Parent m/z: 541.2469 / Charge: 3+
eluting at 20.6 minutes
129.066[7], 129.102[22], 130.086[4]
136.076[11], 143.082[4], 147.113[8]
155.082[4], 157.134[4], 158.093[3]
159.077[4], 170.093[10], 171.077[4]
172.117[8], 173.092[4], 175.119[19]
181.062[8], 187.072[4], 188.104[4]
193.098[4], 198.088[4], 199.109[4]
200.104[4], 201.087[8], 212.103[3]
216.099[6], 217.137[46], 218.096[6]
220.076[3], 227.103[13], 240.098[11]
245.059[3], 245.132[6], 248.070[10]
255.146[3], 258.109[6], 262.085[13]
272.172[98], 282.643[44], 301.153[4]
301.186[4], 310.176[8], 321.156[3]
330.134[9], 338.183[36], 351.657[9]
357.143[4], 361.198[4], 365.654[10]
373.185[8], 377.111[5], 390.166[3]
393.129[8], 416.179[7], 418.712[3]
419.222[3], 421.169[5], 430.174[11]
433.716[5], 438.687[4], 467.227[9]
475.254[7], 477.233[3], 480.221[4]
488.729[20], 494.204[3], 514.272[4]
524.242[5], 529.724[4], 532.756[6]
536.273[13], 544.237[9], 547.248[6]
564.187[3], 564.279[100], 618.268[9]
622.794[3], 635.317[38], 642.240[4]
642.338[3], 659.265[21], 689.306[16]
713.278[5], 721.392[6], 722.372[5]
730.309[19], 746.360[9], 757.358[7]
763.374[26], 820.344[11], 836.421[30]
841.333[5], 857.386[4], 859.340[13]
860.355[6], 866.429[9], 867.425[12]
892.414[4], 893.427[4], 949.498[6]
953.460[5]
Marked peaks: 175.119 (y1) | 338.183 (y2) | 467.227 (y3) | 564.279 (y4) | 282.643 (y4^2) | 635.317 (y5) | 763.374 (y6) | 892.414 (y7) | 301.153 (b3) | 416.179 (b4) | 544.237 (b5) | 659.265 (b6) | 330.134 (b6^2) | 730.309 (b7) | 365.654 (b7^2) | 859.340 (b8) | 430.174 (b8^2) | 494.204 (b9^2) | 529.724 (b10^2) | 158.093 (y1-NH3) | 321.156 (y2-NH3) | 547.248 (y4-NH3) | 373.185 (y6-H2O^2) | 642.240 (b6-NH3) | 713.278 (b7-NH3) | 357.143 (b7-NH3^2) | 841.333 (b8-H2O) | 421.169 (b8-H2O^2) | 159.077 (internal-DA-CO) | 173.092 (internal-AE-CO) | 187.072 (internal-DA) | 199.109 (internal-PE-CO) | 200.104 (internal-QA) | 201.087 (internal-AE) | 227.103 (internal-PE) | 240.098 (internal-EQ-H2O) | 258.109 (internal-EQ) | 390.166 (internal-PEY) | 136.076 (Y immonium)
Sequence: N[Deamidated]GKDQDAEQAPEYR (confidence 0.95)
Elemental formula: C66H100N20O28; Calculated mass: 1620.7016 Da; Intensity explained: 48%; Cleavages seen: 11 of 13; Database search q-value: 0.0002; Source protein: Myelin-oligodendrocyte glycoprotein (Mog, Q61885); Observed mass: 1620.719 Da; Order not shown by the fragments: N1-K3

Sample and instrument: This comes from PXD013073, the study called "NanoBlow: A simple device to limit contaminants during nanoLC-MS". The sample was prepared from Mus musculus. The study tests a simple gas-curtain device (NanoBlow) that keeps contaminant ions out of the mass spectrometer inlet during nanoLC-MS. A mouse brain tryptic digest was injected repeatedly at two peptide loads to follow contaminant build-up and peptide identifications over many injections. Experimental condition: material: brain tryptic digest; dose: 100 ng peptide injected. Protease used: trypsin. Instrument: Q Exactive; fragmentation: HCD.